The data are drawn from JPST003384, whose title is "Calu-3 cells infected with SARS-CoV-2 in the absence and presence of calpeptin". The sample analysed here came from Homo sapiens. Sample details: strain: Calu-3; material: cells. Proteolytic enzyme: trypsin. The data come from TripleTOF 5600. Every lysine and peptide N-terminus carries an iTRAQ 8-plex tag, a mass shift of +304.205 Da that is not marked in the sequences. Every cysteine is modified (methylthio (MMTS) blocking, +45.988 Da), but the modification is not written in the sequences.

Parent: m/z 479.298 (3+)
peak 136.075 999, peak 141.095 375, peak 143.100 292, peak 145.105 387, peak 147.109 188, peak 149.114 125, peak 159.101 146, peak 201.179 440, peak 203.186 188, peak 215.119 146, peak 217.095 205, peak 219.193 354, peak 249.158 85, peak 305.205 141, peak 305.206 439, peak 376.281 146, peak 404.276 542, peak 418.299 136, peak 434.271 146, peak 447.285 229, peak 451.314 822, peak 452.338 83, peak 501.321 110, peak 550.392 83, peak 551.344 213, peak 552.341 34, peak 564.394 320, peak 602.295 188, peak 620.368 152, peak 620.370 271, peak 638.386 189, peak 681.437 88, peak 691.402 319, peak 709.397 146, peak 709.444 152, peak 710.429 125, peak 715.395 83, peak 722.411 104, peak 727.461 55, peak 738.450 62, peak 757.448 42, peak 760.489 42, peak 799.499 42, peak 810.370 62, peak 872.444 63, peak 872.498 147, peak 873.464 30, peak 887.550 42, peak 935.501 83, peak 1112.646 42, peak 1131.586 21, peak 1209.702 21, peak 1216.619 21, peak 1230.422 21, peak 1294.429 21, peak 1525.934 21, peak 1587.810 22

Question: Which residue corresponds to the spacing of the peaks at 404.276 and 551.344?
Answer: Observed 147.068, residue mass 147.068, matched to phenylalanine (F).

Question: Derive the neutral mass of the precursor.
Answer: 1434.872 Da, i.e. (m/z − 1.00728) × 3.

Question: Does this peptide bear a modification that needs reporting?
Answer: None.

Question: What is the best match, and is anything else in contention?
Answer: VFSAYIK
Estimated confidence: 99%

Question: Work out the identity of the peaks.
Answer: 136.075 = Y immonium, 376.281 = a1, 404.276 = b1, 434.271 = y5-H2O²⁺, 451.314 = y1, 551.344 = b2, 564.394 = y2, 620.370 = b3-H2O, 638.386 = b3, 691.402 = b4-H2O, 709.444 = y3-H2O, 710.429 = y3-NH3, 727.461 = y3, 872.498 = b5

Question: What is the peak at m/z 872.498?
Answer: The ion b5 gives the peak at m/z 872.498; it corresponds to the first 5 residues (VFSAY), charge 1+.